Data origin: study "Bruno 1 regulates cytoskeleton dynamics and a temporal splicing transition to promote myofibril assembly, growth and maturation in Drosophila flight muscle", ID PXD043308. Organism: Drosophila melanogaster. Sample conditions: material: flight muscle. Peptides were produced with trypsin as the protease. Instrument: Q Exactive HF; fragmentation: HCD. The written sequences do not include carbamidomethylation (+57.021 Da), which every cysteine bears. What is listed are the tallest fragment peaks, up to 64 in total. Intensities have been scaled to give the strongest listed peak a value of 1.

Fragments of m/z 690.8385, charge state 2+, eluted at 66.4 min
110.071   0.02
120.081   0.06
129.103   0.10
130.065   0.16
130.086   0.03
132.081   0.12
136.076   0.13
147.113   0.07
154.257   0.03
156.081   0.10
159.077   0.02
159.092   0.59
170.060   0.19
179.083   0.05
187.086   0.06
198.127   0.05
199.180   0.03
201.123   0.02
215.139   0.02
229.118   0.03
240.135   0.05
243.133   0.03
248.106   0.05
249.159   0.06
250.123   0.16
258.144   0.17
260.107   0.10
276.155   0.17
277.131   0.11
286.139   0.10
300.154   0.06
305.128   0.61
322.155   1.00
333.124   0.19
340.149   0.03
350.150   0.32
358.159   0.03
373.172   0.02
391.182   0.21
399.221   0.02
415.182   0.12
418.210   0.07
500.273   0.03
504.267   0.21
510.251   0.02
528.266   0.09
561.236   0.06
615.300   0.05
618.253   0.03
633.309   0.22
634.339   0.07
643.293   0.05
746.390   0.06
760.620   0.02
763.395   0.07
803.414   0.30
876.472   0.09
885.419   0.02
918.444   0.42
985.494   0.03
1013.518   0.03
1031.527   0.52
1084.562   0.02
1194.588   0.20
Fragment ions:
y(1) 147.113
y(2) 276.155
y(3) 391.182
y(4) 504.267
y(5) 633.309
y(6) 746.390
y(7) 803.414
y(8) 918.444
y(9) 1031.527
y(10) 1194.588
b(2) 350.150
y(1)-H2O 129.103
y(1)-NH3 130.086
y(2)-H2O 258.144
y(3)-H2O 373.172
y(5)-H2O 615.300
y(9)-H2O 1013.518
a(2) 322.155
int ID-CO 201.123
int IE-CO 215.139
int ID 229.118
int IE 243.133
int IDG 286.139
int GIE 300.154
int EID-H2O 340.149
int EID 358.159
int IDGI 399.221
int DGIE 415.182
imm. Y 136.076
imm. W 159.092
Putative peptide: WYIDGIEIDEK [almost certain, 99%]
PTMs: none; Chemical formula: C64H93N13O21; Calculated monoisotopic mass: 1379.6609 Da; Share of listed intensity explained: 65%; Backbone bonds with an ion: 10 of 10; Source protein: Protein Obscurin (Obsc, A8DYP0); Organism: Drosophila melanogaster; Residues the ladder does not order: none